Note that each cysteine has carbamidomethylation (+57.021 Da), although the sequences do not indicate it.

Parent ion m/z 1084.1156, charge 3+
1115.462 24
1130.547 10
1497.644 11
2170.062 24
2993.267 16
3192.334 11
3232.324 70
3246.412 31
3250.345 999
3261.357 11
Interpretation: CPPGFTQHHTSCIDN[Deamidated]NECTSDINLCGSK
Confidence: 30%
Competing matches: CPPGFTQ[Deamidated]HHTSCIDNNECTSDINLCGSK (prob. 10%); CPPGFTQHHTSCIDNN[Deamidated]ECTSDINLCGSK (prob. 5%); CPPGFTQHHTSCIDNNECTSDIN[Deamidated]LCGSK (prob. 5%); something unlisted (prob. 50%)
Too few site-determining ions to place the modification firmly.
Labelled peaks for the leading candidate:
3250.345	precursor
2993.267	y(26)
1497.644	y(13)

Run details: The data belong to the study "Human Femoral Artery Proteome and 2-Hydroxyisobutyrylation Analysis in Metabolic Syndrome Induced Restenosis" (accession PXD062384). Material from Homo sapiens was analysed. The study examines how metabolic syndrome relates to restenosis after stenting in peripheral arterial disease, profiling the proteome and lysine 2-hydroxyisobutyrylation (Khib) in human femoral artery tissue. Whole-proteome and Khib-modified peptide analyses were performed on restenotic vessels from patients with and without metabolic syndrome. The protease here was trypsin. Instrument of acquisition: timsTOF Pro. Fragment peaks have been charge-reduced to 1+ wherever their charge could be determined.